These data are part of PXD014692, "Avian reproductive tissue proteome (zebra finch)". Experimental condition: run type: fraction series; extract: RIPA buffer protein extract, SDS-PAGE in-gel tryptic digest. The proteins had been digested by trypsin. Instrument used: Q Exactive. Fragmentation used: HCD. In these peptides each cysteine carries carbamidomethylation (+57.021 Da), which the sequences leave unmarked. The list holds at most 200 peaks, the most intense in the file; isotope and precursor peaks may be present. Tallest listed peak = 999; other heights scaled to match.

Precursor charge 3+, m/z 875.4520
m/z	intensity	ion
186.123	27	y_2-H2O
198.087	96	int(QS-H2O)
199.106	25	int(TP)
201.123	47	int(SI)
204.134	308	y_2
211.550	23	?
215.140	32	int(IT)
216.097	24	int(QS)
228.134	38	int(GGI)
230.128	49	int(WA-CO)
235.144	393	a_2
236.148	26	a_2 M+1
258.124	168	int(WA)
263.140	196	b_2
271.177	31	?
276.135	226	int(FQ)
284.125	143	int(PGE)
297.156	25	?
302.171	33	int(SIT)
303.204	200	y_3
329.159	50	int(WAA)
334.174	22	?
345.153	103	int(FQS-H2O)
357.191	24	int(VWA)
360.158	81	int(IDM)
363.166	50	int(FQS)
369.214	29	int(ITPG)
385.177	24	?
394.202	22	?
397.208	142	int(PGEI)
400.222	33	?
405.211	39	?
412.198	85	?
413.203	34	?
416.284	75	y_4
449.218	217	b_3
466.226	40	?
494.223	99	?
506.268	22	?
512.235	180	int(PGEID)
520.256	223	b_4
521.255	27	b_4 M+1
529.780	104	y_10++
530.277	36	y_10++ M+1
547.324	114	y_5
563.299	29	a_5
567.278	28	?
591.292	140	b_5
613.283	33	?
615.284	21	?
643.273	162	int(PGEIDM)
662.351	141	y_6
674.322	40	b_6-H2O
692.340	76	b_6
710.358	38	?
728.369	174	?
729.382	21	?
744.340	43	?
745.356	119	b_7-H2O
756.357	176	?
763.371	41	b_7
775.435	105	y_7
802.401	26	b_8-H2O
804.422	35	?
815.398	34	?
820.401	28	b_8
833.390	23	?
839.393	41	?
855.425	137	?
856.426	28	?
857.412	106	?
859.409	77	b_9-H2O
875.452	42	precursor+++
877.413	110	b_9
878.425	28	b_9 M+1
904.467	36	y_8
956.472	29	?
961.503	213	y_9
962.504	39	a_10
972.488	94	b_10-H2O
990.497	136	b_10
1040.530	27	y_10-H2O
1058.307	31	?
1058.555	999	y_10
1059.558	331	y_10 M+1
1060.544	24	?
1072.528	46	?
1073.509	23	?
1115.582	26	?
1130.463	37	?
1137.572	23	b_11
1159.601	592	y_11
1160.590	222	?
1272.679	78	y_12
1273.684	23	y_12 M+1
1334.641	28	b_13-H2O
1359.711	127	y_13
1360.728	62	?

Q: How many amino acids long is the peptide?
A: 25 residues long.

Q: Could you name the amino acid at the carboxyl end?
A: K, that is, lysine.

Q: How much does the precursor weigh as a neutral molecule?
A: Applying (m/z − 1.00728) × 3 yields 2623.334 Da.

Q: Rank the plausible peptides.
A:
- YVWAATAGGIFQSITPGEIDMIVGK | 99%

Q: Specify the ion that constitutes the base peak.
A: The peak at m/z 1058.555 is assigned to y_10, which represents the last 10 residues (PGEIDMIVGK), charge 1+.

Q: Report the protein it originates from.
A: Profilin (PFN2, A0A674GRB4), residues 265 to 289.